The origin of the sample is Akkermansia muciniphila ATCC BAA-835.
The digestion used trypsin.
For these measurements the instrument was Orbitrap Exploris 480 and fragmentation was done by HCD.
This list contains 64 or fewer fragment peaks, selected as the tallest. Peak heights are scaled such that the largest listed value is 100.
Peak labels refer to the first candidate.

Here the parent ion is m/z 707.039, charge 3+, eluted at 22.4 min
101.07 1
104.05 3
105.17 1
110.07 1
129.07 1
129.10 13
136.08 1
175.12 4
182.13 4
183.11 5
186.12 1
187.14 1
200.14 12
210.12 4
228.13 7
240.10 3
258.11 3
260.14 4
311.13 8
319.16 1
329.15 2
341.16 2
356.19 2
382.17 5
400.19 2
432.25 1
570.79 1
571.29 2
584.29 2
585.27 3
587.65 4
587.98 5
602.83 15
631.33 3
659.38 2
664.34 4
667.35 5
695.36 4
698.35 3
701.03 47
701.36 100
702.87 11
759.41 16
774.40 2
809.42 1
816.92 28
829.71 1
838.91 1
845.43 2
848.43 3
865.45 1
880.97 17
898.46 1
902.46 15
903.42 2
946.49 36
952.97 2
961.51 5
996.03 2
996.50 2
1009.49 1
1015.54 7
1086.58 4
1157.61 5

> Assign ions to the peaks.
101.07: a1
104.05: M immonium
136.08: Y immonium
175.12: y1
200.14: a2
210.12: b2-H2O
228.13: b2
260.14: internal MK
341.16: b3-H2O
356.19: y3-NH3
570.79: b10-H2O(2+)
571.29: b10-NH3(2+)
584.29: b5-H2O
585.27: b5-NH3
587.65: y16(3+)
587.98: y16(3+) 13C
602.83: y11(2+)
631.33: y17(3+)
664.34: y6
667.35: y12(2+)
698.35: b6-NH3
701.03: precursor-H2O(3+)
701.36: precursor-NH3(3+)
702.87: y13(2+)
759.41: y14(2+)
816.92: y15(2+)
880.97: y16(2+)
946.49: y17(2+)
961.51: y9
996.03: y18(2+)

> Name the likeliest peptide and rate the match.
{"QVMKDLAESRPSLGYAPTR": "99%"}
Likely co-fragmented peptide: EQAALGADVQLDGK, charge 2, m/z 707.86; its peaks: b2 258.11, y3 319.16, b3 329.15, y4 432.25, y6 659.38, y7 774.40, y8 845.43, y9 902.46, y10 1015.54, y11 1086.58, y12 1157.61